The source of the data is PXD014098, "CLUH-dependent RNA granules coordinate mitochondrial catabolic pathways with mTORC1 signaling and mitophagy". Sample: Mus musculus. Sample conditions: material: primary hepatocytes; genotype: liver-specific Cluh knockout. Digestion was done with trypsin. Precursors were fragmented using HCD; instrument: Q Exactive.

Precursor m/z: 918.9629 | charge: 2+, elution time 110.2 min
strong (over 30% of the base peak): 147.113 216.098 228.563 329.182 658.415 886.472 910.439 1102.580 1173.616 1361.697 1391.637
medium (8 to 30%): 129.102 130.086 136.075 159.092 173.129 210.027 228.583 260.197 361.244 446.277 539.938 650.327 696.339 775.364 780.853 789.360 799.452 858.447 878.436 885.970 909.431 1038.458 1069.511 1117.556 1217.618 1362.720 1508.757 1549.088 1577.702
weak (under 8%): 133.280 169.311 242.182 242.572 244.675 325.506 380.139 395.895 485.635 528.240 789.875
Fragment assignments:
* 147.113 = y1 +K
* 260.197 = y2 +I
* 361.244 = y3 +T
* 658.415 = y6 +PTV
* 1102.580 = y10
* 1173.616 = y11 +A
* 1361.697 = y13 +ST
* 1508.757 = y14 +F
* 216.098 = b2 +SQ
* 329.182 = b3 +I
* 129.102 = y1-18
* 130.086 = y1-17
Matches:
1. SQIFSTASDNQPTVTIK (0.90)
Modifications: none
Theoretical neutral mass: 1835.9265 Da
Bonds covered: 9 of 16
Neutral mass: 1835.911 Da
Stretches of unproven order: S1-Q2, S5-T6, S8-Q11, P12-V14